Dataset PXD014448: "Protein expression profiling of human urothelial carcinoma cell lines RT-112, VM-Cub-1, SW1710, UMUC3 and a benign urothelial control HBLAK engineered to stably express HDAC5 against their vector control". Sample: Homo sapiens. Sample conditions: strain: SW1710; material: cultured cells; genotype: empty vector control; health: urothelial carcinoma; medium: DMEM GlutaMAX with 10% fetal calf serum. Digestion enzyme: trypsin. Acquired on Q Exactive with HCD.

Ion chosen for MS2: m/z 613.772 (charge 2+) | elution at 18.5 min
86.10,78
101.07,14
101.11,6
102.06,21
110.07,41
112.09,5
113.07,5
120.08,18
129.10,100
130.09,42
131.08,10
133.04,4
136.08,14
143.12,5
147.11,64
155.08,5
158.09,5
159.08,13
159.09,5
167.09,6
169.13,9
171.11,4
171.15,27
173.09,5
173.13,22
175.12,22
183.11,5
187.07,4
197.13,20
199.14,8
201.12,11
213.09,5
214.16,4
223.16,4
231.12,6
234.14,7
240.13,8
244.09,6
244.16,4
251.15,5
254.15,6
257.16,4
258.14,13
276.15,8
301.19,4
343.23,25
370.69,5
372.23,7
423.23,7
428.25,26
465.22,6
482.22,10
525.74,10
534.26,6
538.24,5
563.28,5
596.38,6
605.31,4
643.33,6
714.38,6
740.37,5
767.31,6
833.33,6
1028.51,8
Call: ASLM(cam)NDDFEK
Est. probability: 0.75
Neutral mass: 1225.529 Da
Fragment matches:
86.10,78 [Imm-L/I]
101.07,14 [n/a]
101.11,6 [Imm-K]
102.06,21 [Imm-E]
110.07,41 [n/a]
112.09,5 [n/a]
113.07,5 [n/a]
120.08,18 [Imm-F]
129.10,100 [y1-H2O+]
130.09,42 [y1-NH3+]
131.08,10 [a2+]
133.04,4 [n/a]
136.08,14 [n/a]
143.12,5 [n/a]
147.11,64 [y1+]
155.08,5 [n/a]
158.09,5 [n/a]
159.08,13 [b2+]
159.09,5 [n/a]
167.09,6 [n/a]
169.13,9 [n/a]
171.11,4 [n/a]
171.15,27 [n/a]
173.09,5 [n/a]
173.13,22 [n/a]
175.12,22 [n/a]
183.11,5 [n/a]
187.07,4 [n/a]
197.13,20 [n/a]
199.14,8 [n/a]
201.12,11 [n/a]
213.09,5 [n/a]
214.16,4 [n/a]
223.16,4 [n/a]
231.12,6 [n/a]
234.14,7 [n/a]
240.13,8 [n/a]
244.09,6 [n/a]
244.16,4 [a3+]
251.15,5 [n/a]
254.15,6 [b3-H2O+]
257.16,4 [n/a]
258.14,13 [y2-H2O+]
276.15,8 [y2+]
301.19,4 [n/a]
343.23,25 [n/a]
370.69,5 [n/a]
372.23,7 [n/a]
423.23,7 [y3+]
428.25,26 [n/a]
465.22,6 [n/a]
482.22,10 [n/a]
525.74,10 [y8-H2O++]
534.26,6 [n/a]
538.24,5 [y4+]
563.28,5 [n/a]
596.38,6 [n/a]
605.31,4 [n/a]
643.33,6 [n/a]
714.38,6 [n/a]
740.37,5 [n/a]
767.31,6 [y6+]
833.33,6 [n/a]
1028.51,8 [n/a]